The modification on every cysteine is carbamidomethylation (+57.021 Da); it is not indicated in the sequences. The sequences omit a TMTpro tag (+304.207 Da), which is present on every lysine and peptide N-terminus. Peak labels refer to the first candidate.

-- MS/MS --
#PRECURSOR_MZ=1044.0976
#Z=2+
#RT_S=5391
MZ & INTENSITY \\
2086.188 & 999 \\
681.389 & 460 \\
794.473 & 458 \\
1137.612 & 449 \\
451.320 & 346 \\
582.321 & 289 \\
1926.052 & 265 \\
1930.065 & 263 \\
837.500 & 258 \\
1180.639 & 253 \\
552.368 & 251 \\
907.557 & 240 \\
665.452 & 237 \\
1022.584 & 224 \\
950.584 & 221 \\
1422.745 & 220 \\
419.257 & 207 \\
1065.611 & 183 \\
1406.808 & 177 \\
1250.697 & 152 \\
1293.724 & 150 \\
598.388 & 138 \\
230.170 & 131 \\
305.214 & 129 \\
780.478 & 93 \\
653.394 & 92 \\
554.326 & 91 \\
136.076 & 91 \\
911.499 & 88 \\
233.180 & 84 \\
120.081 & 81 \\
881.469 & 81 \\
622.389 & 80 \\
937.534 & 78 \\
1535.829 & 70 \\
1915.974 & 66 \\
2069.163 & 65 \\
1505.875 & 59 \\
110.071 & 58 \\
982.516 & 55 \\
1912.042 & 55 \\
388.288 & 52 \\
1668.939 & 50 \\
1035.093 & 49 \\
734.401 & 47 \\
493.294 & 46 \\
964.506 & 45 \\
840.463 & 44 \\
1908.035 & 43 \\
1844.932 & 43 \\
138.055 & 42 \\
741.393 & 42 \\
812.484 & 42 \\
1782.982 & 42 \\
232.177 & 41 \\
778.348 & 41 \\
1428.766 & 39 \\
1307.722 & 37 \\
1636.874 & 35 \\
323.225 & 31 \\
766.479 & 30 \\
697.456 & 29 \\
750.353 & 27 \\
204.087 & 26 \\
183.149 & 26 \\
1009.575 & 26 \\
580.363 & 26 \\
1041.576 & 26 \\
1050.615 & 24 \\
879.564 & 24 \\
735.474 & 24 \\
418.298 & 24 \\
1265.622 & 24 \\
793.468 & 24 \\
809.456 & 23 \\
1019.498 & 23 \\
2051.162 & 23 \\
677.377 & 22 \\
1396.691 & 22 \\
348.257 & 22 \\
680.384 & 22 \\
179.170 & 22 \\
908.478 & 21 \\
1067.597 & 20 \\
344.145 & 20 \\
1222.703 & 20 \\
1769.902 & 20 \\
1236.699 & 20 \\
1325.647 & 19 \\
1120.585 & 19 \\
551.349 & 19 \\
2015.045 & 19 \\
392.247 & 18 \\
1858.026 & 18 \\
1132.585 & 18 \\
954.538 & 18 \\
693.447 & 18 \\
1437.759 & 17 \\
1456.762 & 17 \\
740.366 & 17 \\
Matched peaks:
136.076  Y immonium
305.214  tag ion
344.145  int IDD
419.257  b1
451.320  y1
552.368  y2
554.326  a2
582.321  b2
653.394  a3
665.452  y3
681.389  b3
766.479  a4
780.478  y4
794.473  b4
837.500  y5
879.564  a5
907.557  b5
950.584  y6
1022.584  b6
1035.093  precursor-H2O²⁺
1065.611  y7
1120.585  b7-NH3
1137.612  b7
1180.639  y8
1222.703  a8
1250.697  b8
1293.724  y9
1307.722  b9
1406.808  y10
1422.745  b10
1505.875  y11
1535.829  b11
1636.874  b12
1668.939  y12
Suggested sequence: NYVLIDDIGDITK - confident
PTMs: only the fixed ones; Precursor error: -0.0 ppm; Intensity explained: 59%; From protein: Protein piccolo (Pclo, Q9JKS6); Species: Rattus norvegicus; Neutral mass: 2086.181 Da

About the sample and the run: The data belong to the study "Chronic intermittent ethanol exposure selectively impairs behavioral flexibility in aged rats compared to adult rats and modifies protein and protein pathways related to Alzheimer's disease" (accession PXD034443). Sample organism: Rattus norvegicus. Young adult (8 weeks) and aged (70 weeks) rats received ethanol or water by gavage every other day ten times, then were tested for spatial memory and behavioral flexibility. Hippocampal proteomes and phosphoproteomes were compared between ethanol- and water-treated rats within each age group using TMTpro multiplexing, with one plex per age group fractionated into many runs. Recorded for this sample: material: hippocampus; time: aged (70 weeks old at start); tmt mix: ethanol gavage and water gavage rats; fraction: 1. Proteins were subjected to digestion with trypsin. Acquired on Q Exactive HF.